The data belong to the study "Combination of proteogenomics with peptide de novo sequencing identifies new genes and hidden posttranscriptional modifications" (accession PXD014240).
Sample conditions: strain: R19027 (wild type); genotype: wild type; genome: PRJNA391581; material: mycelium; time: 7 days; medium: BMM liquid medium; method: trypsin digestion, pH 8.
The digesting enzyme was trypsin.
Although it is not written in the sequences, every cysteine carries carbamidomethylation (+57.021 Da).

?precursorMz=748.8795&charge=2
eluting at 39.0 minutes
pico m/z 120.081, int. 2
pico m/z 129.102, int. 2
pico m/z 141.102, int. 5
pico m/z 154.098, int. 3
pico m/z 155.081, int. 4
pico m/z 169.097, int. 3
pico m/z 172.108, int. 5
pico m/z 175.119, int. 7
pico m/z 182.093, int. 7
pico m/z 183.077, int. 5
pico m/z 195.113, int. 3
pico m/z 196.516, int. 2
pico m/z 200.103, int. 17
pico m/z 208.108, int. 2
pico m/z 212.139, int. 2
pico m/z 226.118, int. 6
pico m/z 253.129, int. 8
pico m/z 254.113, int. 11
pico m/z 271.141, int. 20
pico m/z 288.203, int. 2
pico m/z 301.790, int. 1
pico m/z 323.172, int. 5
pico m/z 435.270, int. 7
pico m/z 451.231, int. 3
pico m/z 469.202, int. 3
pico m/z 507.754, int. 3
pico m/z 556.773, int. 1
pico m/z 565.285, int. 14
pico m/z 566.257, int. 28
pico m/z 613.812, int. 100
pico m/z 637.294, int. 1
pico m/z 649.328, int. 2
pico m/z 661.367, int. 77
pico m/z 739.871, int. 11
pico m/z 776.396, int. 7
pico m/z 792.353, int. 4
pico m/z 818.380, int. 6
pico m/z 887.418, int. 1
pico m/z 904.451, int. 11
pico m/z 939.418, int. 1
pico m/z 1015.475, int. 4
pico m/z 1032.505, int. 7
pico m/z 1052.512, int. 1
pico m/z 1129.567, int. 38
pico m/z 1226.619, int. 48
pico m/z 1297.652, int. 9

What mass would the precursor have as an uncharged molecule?
From (m/z − 1.00728) × 2 we get 1495.744 Da.

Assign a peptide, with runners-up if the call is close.
1. QAAPPQQDPEFLR 99%

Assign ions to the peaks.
[(175.119, "y(1)"), (288.203, "y(2)"), (435.270, "y(3)"), (661.367, "y(5)"), (776.396, "y(6)"), (904.451, "y(7)"), (1032.505, "y(8)"), (1129.567, "y(9)"), (565.285, "y(9)++"), (1226.619, "y(10)"), (613.812, "y(10)++"), (1297.652, "y(11)"), (649.328, "y(11)++"), (200.103, "b(2)"), (271.141, "b(3)"), (887.418, "y(7)-NH3"), (1015.475, "y(8)-NH3"), (507.754, "y(8)-H2O++"), (556.773, "y(9)-NH3++"), (182.093, "b(2)-H2O"), (183.077, "b(2)-NH3"), (253.129, "b(3)-H2O"), (254.113, "b(3)-NH3"), (818.380, "b(8)-H2O"), (172.108, "a(2)"), (739.871, "parent-H2O++"), (141.102, "internal AP-CO"), (169.097, "internal AP"), (195.113, "internal PP"), (226.118, "internal PQ"), (323.172, "internal PPQ"), (451.231, "internal PPQQ"), (469.202, "internal PQQD"), (566.257, "internal PPQQD"), (120.081, "immonium F")]

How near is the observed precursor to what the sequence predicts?
The calculated m/z comes out at 748.8782, for an error of +1.7 ppm.

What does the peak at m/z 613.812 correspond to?
What appears at m/z 613.812 is y(10)++, namely the last 10 residues (PPQQDPEFLR), charge 2+.

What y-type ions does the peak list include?
y1, y2, y3, y5, y6, y7, y8, y9, y10 and y11.

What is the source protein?
DNA damage-inducible protein 1 (SMACR_01698, A0A8S8ZYK0), residues 96 to 108.